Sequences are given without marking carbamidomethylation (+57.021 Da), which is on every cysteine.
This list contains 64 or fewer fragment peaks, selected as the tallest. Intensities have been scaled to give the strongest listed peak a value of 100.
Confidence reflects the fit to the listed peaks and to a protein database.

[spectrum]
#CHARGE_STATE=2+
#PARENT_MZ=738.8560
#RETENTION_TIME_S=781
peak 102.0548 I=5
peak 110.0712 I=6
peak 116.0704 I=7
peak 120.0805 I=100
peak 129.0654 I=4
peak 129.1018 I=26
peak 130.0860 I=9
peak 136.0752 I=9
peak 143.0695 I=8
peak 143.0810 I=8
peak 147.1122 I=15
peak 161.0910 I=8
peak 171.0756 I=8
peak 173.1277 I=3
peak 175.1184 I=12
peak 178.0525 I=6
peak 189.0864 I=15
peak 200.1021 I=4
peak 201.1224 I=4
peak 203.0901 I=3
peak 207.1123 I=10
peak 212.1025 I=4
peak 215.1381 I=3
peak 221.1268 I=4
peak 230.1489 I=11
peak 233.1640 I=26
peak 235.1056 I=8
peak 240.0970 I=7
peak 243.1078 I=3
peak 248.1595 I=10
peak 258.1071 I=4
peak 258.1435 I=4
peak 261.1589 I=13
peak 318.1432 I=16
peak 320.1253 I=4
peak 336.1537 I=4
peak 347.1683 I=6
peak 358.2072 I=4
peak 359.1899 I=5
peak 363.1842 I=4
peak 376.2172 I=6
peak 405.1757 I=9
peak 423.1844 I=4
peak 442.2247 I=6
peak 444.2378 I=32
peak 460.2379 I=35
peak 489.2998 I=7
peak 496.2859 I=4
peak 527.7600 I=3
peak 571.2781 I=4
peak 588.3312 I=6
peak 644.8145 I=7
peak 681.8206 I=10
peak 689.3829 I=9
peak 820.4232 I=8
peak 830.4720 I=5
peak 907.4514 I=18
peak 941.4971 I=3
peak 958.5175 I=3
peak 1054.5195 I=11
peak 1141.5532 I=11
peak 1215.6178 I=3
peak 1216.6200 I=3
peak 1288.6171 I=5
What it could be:
* STFSFSMTKPSEK (very strong, 99%)
Calculated mass: 1475.6966 Da | Species: Homo sapiens | Precursor neutral mass: 1475.697 Da
Assigned peaks: {"102.0548": "imm(E)", "120.0805": "imm(F)", "129.1018": "y1-H2O", "130.0860": "y1-NH3", "147.1122": "y1", "161.0910": "a2", "171.0756": "b2-H2O", "189.0864": "b2", "207.1123": "internal FS-CO", "230.1489": "internal TK", "235.1056": "internal FS", "258.1435": "y2-H2O", "318.1432": "b3-H2O", "320.1253": "internal SMT", "336.1537": "b3", "363.1842": "y3", "405.1757": "b4-H2O", "423.1844": "b4", "442.2247": "y4-H2O", "460.2379": "y4", "527.7600": "y9^2", "571.2781": "y10^2", "588.3312": "y5", "644.8145": "y11^2", "689.3829": "y6", "820.4232": "y7", "907.4514": "y8", "1054.5195": "y9", "1141.5532": "y10", "1288.6171": "y11"}

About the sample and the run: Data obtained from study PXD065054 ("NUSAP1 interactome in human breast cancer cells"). Source species: Homo sapiens. Recorded for this sample: strain: MDA-MB-231; material: cell lysate; genotype: stable Flag-NUSAP1 expression; health: triple-negative breast cancer; treatment: MG132; dose: 10 µM; time: 6 h; extract: anti-Flag immunoprecipitation. Proteins were cut into peptides with trypsin. MS2 spectra: HCD, acquired on Q Exactive HF.